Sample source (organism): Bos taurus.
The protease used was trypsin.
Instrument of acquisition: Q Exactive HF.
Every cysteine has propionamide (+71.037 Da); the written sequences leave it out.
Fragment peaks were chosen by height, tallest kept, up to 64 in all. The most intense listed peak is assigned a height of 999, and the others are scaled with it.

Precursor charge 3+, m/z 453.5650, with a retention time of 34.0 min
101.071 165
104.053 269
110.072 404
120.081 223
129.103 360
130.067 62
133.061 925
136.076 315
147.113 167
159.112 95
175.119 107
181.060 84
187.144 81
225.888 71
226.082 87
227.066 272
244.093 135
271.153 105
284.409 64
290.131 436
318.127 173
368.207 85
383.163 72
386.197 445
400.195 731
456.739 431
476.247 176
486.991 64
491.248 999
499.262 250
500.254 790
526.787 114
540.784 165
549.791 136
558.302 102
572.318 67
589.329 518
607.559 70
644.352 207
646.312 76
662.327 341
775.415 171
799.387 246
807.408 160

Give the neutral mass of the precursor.
1357.673 Da, which is the difference m/z − 1.00728 multiplied by 3.

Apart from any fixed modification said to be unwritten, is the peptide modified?
No modifications to list.

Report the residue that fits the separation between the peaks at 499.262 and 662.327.
The step is 163.065; tyrosine (Y) has residue mass 163.063 and matches it.

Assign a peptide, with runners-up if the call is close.
1. NRLDYHISVQN: high

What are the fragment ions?
y1+ +N	133.06
b2+ +NR	271.15
b4+ +LD	499.26
b5+ +Y	662.33
b6+ +H	799.39
b6++	400.20
b7++ +I	456.74
b8++ +S	500.25
b9++ +V	549.79
y2-NH3+	244.09
b8-H2O++	491.25
b9-H2O++	540.78
imm. Q	101.07
imm. H	110.07
imm. Y	136.08

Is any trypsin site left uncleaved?
Missed after R2; count 1.

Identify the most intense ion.
Peak m/z 491.248 -> b8-H2O++: the first 8 residues (NRLDYHIS), charge 2+ after loss of water.